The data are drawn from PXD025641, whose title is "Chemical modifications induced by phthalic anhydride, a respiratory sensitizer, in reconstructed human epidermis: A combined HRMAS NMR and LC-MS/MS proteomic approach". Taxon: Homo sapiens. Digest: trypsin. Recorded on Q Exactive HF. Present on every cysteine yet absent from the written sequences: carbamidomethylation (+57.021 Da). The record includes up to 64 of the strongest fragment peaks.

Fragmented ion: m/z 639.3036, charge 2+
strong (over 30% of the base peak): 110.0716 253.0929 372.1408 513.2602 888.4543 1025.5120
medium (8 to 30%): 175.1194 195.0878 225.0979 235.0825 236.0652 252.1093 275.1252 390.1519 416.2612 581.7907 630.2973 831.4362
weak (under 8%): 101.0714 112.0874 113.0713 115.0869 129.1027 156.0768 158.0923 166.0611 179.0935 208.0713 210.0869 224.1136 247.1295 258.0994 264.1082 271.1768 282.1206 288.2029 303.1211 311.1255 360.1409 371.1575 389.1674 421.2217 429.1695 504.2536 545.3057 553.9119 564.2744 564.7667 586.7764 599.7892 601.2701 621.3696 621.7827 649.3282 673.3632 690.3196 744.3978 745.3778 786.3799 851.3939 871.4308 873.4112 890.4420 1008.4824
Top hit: N[Deamidated]HHGSAQEQLR
Reliability: 90%
Also possible: NHHGSAQEQLR isolated at M+1 [5%]
Modified residues: deamidation on N1
Formula: C51H80N20O19
Precursor error: +1.4 ppm
Intensity explained: 81%
Cleavages seen: 10 of 10
Taxon: Homo sapiens
Neutral mass: 1276.593 Da
Residues the ladder does not order: none
Peak annotations, assuming the first:
- y1, 175.1194
- y2, 288.2029
- y3, 416.2612
- y4, 545.3057
- y5, 673.3632
- y6, 744.3978
- y7, 831.4362
- y8, 888.4543
- y9, 1025.5120
- y9(2+), 513.2602
- y10(2+), 581.7907
- b2, 253.0929
- b3, 390.1519
- b6(2+), 303.1211
- y1-NH3, 158.0923
- y2-NH3, 271.1768
- y8-NH3, 871.4308
- y9-NH3, 1008.4824
- y9-H2O(2+), 504.2536
- b2-H2O, 235.0825
- b2-NH3, 236.0652
- b3-H2O, 372.1408
- a2, 225.0979
- p-H2O(2+), 630.2973
- internal HG, 195.0878
- internal HH-CO, 247.1295
- internal HGS-H2O, 264.1082
- internal HH, 275.1252
- internal HGS, 282.1206
- immonium Q, 101.0714
- immonium H, 110.0716
- immonium R-NH3, 112.0874